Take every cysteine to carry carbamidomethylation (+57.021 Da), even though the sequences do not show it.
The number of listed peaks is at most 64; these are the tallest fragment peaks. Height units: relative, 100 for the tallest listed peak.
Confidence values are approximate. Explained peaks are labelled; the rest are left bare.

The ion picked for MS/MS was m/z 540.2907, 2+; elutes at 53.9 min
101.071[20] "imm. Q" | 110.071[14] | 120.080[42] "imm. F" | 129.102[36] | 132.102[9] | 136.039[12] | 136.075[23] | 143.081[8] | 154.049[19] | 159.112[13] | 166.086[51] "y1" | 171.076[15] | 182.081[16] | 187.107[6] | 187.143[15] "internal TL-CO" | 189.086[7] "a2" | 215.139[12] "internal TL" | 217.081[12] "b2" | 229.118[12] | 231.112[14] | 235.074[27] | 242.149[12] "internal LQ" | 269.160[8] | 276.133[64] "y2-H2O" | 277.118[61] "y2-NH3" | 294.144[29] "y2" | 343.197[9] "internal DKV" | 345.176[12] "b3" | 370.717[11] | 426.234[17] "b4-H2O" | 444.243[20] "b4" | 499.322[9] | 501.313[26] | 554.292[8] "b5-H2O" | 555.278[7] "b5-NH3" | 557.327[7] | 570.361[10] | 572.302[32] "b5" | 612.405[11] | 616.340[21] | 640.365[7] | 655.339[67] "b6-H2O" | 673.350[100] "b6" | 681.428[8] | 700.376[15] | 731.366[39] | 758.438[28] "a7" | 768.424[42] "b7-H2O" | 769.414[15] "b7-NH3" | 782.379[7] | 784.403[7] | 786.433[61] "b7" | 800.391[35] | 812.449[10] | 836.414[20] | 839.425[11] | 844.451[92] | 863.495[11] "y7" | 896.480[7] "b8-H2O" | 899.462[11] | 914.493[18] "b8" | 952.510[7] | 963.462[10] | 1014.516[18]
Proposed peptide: TDKVQTLQF - 0.99
Elemental formula: C48H78N12O16
Calculated monoisotopic mass: 1078.5659 Da
Precursor error: +0.9 ppm
Bond coverage: 7 of 8
From protein: Periodic tryptophan protein 1 homolog (PWP1, Q13610)
Residues: 299-307
Measured neutral mass: 1078.567 Da
Order taken from the database: T1-D2

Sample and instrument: The study looks for mycobacterial peptides presented by HLA molecules on THP-1 macrophages infected with BCG, to find new tuberculosis vaccine antigens. HLA class I (W6/32) peptides were eluted from infected cells under several conditions (live or heat-killed BCG, with or without IFN-gamma plus anti-IL10, harvested at 1 or 7 days). Each sample was split into two HPLC fraction pools. Recorded for this sample: organism: Homo sapiens infected with Mycobacterium bovis BCG; strain: THP-1; material: macrophage-like cells (PMA-differentiated); treatment: infection with BCG-GFP; extract: HLA class I-bound peptides (W6/32 immunoprecipitation); fraction: pooled odd HPLC fractions. Protease: none. The instrument used was Orbitrap Fusion Lumos.